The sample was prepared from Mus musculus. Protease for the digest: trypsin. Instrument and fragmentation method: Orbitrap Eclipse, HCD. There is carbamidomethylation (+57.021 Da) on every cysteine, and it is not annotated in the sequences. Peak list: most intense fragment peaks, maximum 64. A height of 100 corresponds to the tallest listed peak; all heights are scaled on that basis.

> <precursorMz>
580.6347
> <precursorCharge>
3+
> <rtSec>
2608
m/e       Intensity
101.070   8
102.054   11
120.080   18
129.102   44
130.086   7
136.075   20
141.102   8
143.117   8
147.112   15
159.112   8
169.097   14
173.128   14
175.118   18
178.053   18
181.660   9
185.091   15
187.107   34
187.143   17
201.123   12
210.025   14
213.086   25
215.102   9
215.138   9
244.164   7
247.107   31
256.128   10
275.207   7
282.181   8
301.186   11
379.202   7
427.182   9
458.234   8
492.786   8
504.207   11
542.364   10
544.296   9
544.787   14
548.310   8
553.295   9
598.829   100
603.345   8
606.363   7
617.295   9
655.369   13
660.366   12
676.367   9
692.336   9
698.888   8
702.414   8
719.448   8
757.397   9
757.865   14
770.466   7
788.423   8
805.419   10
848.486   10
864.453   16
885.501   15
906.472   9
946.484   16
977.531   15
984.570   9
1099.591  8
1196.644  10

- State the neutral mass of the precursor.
  1738.882 Da; that is (m/z − 1.00728) times 3.

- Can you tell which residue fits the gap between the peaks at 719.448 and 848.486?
  Gap: 129.038 | Match: glutamate (E) | Residue mass: 129.043

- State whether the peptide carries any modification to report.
  Yes, the peptide bears oxidation on M10.

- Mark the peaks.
  y1	147.112
y2	275.207
y5	606.363
y6	719.448
y7	848.486
y8	977.531
y9²⁺	553.295
y11²⁺	660.366
y1-H2O	129.102
y1-NH3	130.086
y5-CH4SO	542.364
y6-NH3	702.414
y9-H2O²⁺	544.296
y9-NH3²⁺	544.787
b4-H2O	504.207
b5-H2O	617.295
a1	101.070
imm E	102.054
imm Y	136.075

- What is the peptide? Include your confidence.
  QYETLQEELM(+15.99)ALKK [99%]

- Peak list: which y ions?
  y1, y2, y5, y6, y7, y8, y9 and y11.

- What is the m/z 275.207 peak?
  The peak at m/z 275.207 belongs to y2, i.e. the last 2 residues (KK), charge 1+.

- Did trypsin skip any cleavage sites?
  Yes, 1; the enzyme did not cut after K13.

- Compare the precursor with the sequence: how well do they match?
  Theoretical m/z 580.6343; mass error +0.7 ppm.